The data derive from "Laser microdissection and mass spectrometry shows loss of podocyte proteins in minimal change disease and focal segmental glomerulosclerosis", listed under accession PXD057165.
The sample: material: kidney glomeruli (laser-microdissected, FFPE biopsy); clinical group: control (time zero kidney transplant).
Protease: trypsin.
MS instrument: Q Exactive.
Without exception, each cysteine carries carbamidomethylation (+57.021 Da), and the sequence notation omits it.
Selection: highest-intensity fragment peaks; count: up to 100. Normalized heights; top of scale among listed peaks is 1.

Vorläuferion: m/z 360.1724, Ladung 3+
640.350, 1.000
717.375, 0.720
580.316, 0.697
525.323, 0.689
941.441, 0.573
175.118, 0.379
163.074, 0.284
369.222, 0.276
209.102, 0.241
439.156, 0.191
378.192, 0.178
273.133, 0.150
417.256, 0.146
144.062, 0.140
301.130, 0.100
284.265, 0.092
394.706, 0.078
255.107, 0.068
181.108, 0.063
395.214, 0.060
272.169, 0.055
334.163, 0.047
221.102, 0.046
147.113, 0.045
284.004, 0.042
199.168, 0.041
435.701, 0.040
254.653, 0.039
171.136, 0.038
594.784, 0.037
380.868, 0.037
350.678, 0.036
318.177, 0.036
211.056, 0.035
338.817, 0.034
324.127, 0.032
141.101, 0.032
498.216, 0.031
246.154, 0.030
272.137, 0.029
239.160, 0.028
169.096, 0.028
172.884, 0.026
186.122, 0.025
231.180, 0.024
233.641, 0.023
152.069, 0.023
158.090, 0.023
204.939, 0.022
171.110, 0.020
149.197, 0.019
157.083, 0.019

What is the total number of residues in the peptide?
It has 9 residues.

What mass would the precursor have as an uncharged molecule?
1077.495 Da, obtained as 3 × (m/z − 1.00728).

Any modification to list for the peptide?
No, there is none to report.

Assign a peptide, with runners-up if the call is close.
HADDDRPPR
Assignment confidence: very strong

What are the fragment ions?
y5+: 640.350
y4+: 525.323
y8+: 941.441
y1+: 175.118
y3+: 369.222
b2+: 209.102
b4+: 439.156
y6++: 378.192
a2+: 181.108
y2+: 272.169
y7++: 435.701
y4-NH3++: 254.653
b3+: 324.127
y1-NH3+: 158.090

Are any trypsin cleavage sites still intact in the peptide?
Zero missed sites.